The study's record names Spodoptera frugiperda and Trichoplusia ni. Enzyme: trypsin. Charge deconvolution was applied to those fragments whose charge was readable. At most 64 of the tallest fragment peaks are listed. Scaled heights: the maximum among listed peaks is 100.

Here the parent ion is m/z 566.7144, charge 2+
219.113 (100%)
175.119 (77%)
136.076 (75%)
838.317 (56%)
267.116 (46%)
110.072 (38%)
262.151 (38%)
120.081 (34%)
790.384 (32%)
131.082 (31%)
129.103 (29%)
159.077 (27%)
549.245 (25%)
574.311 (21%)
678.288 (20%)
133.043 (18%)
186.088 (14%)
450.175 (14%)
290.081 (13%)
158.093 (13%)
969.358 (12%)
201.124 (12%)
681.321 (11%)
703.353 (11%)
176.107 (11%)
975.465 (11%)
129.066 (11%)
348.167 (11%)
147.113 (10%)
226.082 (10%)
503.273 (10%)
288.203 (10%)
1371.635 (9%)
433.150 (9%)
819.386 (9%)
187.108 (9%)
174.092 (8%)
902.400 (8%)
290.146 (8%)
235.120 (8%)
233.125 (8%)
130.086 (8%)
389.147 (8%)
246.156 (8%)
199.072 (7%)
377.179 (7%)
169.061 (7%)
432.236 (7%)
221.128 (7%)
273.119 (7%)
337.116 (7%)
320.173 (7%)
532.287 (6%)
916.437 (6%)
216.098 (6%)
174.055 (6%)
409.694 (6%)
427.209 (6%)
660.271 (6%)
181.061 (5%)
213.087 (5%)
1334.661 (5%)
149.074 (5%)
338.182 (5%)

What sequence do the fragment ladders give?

The 2+ precursor at m/z 566.7144 corresponds to a neutral mass of 1131.414 Da.

y fragments, read from the C-terminus, starting with one water and one proton (19.018):
y1 175.119: +156.101 = R
y2 290.146: +115.027 = D
y3 450.175: +160.029 = C(+57.02)
y4 549.245: +99.070 = V
y5 678.288: +129.043 = E
y6 838.317: +160.029 = C(+57.02)
y7 969.358: +131.041 = M
What is left from the last y ion to MH+: 163.06 = Y

Record: peptide YMC[Carbamidomethyl]EVC[Carbamidomethyl]DR, matched; mass 1131.415 Da, calculated.

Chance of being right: 99%
What each peak is: imm. C(cam) 133.043; imm. Y 136.076; y1-NH3 158.093; y1 175.119; a2 267.116; y2-NH3 273.119; y2 290.146; int(C[Carbamidomethyl]EV) 389.147; y3-NH3 433.150; y3 450.175; y4 549.245; y5-H2O 660.271; y5 678.288; y6 838.317; y7 969.358